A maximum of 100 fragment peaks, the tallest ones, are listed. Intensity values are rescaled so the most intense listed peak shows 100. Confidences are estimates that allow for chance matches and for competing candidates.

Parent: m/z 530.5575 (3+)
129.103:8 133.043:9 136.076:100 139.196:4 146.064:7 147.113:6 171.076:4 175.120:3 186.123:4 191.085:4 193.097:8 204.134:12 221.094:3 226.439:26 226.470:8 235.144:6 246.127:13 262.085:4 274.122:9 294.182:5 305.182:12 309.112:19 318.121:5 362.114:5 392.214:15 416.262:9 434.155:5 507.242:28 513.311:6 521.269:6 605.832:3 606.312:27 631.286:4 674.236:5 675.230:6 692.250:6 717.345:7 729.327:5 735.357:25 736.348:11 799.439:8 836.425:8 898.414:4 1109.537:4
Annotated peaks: {"y1-H2O": 129.103, "a1": 133.043, "Imm-Y": 136.076, "y1": 147.113, "y2-H2O": 186.123, "int GY-CO": 193.097, "y2": 204.134, "int GY": 221.094, "a2": 246.127, "b2": 274.122, "y3": 305.182, "int C(+57.02)NS": 362.114, "y4": 392.214, "b3": 434.155, "y5": 507.242, "y6": 606.312, "b6-H2O": 674.236, "b6-NH3": 675.230, "b6": 692.250, "y7-H2O": 717.345, "y7": 735.357, "y8": 898.414}
Top hit: C(+57.02)IC(+57.02)NSGYEVDSTGK
Probability correct: 99%
PTMs: carbamidomethylation on C1 and carbamidomethylation on C3
Error: +0.6 ppm
Matched intensity: 67%
Bond coverage: 10 of 13
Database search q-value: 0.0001
Species: Homo sapiens
Neutral mass: 1588.651 Da
Residues whose order the peaks leave open: C1-I2, N4-G6

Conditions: Organism: Homo sapiens. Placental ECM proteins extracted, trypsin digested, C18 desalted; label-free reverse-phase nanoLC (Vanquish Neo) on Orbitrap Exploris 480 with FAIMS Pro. Recorded for this sample: material: decellularized placental extracellular matrix. Proteolysis was carried out with trypsin. Mass spectrometer: Orbitrap Exploris 480.